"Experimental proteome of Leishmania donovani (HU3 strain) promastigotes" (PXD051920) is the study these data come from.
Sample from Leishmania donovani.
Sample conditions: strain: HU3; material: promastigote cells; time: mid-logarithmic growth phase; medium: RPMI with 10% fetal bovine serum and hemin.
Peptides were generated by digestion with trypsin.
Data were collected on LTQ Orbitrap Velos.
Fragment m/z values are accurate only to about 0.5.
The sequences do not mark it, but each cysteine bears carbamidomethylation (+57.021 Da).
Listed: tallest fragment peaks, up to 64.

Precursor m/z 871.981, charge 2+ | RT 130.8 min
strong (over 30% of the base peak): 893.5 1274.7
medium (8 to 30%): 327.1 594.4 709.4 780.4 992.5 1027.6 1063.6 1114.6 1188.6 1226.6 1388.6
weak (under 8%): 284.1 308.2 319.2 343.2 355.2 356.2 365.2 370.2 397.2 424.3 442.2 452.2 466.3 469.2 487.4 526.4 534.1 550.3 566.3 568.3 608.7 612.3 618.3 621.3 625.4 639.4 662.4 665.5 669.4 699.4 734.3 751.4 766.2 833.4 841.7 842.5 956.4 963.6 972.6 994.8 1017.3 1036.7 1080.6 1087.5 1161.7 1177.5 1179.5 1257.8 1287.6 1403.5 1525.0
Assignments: 284.1 is b3; 319.2 is y3; 355.2 is b4; 452.2 is b5-NH3; 466.3 is y4; 469.2 is b5; 566.3 is b6; 594.4 is y5; 662.4 is b7-H2O; 709.4 is y6; 734.3 is b8-NH3; 751.4 is b8; 780.4 is y7; 833.4 is b9-NH3; 893.5 is y8; 963.6 is b10; 992.5 is y9; 1063.6 is y10; 1274.7 is y12; 1388.6 is y13
Proposed peptide: IVAANPNAVLADQFATK
Probability: 0.99
Modified residues: none
Formula: C78H127N21O24
Share of listed intensity explained: 57%
Backbone bonds with an ion: 12 of 16
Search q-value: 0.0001
Observed mass: 1741.947 Da
Residues whose order the peaks leave open: I1-A3, A15-K17